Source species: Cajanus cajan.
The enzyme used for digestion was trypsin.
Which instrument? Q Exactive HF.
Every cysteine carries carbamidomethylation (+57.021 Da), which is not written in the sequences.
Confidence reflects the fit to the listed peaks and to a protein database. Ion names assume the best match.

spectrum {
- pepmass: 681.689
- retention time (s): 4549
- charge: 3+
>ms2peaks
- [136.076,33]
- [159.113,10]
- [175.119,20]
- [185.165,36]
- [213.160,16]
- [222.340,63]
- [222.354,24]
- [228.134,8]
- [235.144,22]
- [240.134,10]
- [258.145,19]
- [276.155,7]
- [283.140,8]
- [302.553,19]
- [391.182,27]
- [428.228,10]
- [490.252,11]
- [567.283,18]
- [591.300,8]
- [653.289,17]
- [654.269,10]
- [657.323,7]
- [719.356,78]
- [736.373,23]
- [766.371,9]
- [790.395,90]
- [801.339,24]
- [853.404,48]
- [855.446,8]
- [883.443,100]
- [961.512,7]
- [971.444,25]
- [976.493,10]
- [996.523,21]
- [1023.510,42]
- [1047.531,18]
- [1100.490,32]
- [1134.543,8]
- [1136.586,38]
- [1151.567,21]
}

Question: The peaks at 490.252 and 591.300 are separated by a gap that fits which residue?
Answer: The step is 101.048; threonine (T) has residue mass 101.048 and matches it.

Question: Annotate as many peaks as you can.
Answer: 276.155 y2 +EK, 391.182 y3 +D, 490.252 y4 +V, 591.300 y5 +T, 719.356 y7 +GA, 790.395 y8 +A, 976.493 y10 +SV, 1047.531 y11 +A, 228.134 b3 +GAV, 736.373 b8, 883.443 b9 +F, 996.523 b10 +I, 258.145 y2-H2O, 1136.586 b12-H2O, 855.446 a9, 185.165 internal VL-CO, 213.160 internal VL

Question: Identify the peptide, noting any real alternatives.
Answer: GAVLSHGNFIASVAGATVDEK, 99%

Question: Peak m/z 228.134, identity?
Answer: The peak at m/z 228.134 belongs to b3, i.e. the first 3 residues (GAV), charge 1+.